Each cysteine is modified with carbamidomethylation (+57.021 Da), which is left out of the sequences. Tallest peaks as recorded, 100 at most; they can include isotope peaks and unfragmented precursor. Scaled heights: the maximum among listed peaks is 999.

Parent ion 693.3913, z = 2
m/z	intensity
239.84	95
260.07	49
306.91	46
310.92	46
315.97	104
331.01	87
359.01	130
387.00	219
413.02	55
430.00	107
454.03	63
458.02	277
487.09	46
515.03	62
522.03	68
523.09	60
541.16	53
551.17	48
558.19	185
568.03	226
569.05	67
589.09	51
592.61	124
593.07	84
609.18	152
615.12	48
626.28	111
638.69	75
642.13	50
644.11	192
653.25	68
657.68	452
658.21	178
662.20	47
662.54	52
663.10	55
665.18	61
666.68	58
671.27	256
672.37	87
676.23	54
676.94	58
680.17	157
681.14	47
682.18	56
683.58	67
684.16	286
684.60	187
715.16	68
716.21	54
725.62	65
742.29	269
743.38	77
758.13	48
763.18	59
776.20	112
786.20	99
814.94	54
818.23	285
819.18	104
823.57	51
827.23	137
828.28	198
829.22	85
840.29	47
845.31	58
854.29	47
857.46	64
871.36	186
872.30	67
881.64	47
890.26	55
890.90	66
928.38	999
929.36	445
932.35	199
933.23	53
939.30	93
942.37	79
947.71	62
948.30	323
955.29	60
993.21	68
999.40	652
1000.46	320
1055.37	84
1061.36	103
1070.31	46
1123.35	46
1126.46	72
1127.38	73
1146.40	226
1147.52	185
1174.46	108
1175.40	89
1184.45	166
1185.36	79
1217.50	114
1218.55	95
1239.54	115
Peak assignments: y2 (260.07), y3 (331.01), y5 (558.19), y6 (671.27), y7 (742.29), y8 (871.36), y9 (928.38), y10 (999.40), y11 (1146.40), y12 (1217.50), y12^2+ (609.18), y13^2+ (657.68), b3 (239.84), b4 (387.00), b5 (458.02), b6 (515.03), b7 (644.11), b8 (715.16), b9 (828.28), b10 (942.37), b11 (1055.37), b12 (1126.46), b13 (1239.54), y5-17 (541.16), y6-18 (653.25), y8-17 (854.29), a4 (359.01), a5 (430.00), a6 (487.09), precursor-18^2+ (684.16), y6 isotope (672.37), y7 isotope (743.38), b9 isotope (829.22), y8 isotope (872.30), y9 isotope (929.36), y10 isotope (1000.46), y11 isotope (1147.52), y12 isotope (1218.55)
First choice: APAFAGEAINIALK 0.50; APAFAGEALNIALK 0.50
These differ only by I and L, which have the same mass.

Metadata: The sample was obtained from Rhizobium cf. leguminosarum. Sample details: material: whole cell lysate; treatment: sulfoquinovose. The digestion used trypsin. Instrument = LTQ Orbitrap Elite; fragmentation = CID. Fragment masses are of low resolution, good to about 0.5 m/z.